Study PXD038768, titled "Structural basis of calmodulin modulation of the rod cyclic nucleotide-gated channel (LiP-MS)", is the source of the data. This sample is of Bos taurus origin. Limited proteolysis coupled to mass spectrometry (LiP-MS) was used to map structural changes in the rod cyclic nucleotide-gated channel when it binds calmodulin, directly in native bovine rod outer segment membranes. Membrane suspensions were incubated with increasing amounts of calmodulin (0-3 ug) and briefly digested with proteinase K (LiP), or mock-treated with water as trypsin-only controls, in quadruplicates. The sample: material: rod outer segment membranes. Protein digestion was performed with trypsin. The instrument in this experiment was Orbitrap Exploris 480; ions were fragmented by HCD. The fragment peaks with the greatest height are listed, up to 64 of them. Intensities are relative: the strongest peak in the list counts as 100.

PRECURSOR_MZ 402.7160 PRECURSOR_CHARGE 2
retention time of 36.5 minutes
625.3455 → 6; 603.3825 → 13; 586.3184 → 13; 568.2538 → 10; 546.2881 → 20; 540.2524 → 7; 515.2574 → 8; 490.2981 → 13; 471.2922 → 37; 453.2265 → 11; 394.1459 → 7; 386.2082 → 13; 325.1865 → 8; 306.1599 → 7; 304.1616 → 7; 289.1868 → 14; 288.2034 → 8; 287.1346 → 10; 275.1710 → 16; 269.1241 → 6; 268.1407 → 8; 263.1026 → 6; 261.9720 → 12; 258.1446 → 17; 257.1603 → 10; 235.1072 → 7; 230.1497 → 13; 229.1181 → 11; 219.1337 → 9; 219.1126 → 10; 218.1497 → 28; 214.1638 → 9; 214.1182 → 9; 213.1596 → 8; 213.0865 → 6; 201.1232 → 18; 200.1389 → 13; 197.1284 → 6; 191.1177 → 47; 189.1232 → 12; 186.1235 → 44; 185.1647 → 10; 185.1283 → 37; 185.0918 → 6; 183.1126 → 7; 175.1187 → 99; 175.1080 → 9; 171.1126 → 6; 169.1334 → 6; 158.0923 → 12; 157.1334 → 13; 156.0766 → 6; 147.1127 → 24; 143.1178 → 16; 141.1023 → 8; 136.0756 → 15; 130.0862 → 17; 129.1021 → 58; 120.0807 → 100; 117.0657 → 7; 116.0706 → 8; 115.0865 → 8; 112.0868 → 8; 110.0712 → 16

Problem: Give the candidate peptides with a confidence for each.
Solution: AFDPVQK
Confidence: 0.90

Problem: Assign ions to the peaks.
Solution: 120.0807 imm(F); 129.1021 y1-H2O; 130.0862 y1-NH3; 147.1127 y1; 191.1177 a2; 219.1126 b2; 257.1603 y2-H2O; 258.1446 y2-NH3; 275.1710 y2; 325.1865 PVQ internal; 471.2922 y4; 586.3184 y5